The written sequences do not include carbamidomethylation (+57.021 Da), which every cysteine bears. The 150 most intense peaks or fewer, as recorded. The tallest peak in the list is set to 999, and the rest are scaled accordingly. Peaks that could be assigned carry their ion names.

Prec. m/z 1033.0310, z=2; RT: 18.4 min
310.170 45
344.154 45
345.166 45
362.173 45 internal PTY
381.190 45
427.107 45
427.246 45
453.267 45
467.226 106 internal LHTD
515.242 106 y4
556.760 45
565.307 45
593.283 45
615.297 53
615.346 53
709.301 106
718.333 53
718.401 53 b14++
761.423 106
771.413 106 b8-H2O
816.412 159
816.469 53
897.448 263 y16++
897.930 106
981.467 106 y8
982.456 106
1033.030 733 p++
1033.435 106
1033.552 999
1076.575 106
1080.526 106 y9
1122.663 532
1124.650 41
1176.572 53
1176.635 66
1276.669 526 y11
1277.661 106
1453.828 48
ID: SIAPTYGVPVVLHTDHCAK [fairly high, 90%]
Elemental formula: C92H145N25O27S
Calculated monoisotopic mass: 2064.0462 Da
Matched intensity: 39%
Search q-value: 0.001
Observed mass: 2064.047 Da
Order taken from the database: S1-A3, P4-V8, P9-V10, L12-T14, H16-K19

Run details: Digestion protease: trypsin. Acquired on TripleTOF 6600+.